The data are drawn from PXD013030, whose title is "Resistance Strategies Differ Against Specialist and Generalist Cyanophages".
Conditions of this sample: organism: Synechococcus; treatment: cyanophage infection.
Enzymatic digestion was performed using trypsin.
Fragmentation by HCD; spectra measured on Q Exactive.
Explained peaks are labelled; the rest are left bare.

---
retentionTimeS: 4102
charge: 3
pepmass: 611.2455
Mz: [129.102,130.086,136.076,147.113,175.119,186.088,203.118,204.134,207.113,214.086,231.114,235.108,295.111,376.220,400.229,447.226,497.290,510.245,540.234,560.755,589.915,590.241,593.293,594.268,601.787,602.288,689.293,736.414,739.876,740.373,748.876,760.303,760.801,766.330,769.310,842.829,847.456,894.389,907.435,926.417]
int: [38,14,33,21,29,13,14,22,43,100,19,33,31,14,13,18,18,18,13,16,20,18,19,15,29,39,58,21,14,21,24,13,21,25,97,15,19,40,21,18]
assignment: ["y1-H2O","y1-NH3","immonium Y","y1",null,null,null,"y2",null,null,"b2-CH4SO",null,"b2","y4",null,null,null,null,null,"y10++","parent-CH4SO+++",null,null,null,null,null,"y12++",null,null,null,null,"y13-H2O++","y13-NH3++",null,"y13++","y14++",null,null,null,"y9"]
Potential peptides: {"FM(ox)C(cam)PC(cam)H(cam)GSQYDATGK": "70%", "something else": "30%"}